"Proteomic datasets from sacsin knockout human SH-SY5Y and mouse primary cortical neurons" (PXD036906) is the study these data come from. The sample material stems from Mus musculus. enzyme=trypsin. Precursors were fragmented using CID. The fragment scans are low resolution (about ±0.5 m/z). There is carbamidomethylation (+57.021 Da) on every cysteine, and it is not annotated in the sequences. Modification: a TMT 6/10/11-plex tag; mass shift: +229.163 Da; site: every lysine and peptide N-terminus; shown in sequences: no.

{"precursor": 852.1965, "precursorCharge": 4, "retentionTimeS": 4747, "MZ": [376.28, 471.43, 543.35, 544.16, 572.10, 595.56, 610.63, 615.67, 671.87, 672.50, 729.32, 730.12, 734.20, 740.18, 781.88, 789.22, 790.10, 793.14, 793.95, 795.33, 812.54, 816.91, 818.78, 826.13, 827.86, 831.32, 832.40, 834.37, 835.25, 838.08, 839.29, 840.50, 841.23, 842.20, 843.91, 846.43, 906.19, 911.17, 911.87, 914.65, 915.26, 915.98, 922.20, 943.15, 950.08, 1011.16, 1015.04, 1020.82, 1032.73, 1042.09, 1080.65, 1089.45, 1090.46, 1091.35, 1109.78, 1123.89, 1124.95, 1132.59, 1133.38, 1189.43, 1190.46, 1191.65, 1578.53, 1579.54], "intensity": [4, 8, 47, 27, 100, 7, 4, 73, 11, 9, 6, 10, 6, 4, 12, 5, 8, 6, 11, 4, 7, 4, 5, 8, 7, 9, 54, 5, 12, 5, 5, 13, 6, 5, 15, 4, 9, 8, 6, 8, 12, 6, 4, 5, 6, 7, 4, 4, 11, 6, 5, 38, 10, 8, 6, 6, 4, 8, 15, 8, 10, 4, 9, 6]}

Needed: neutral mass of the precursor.
Neutral mass = 4 × (m/z − 1.00728) = 3404.757 Da.

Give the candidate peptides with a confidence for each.
IQPEDMFVCDINEQDISGPPASKK [0.99]

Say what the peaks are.
572.10 is y7 2+, 615.67 is y8 2+, 543.35 is y6 2+, 1089.45 is b16 2+, 915.26 is y13 2+, 1032.73 is b15 2+, 793.95 is y11 2+, 671.87 is y9 2+, 906.19 is y13-H2O 2+, 471.43 is b2, 911.17 is b13 2+, 1132.59 is b17 2+, 1189.43 is b8, 812.54 is b5, 846.43 is b12 2+, 376.28 is y1, 795.33 is b5-NH3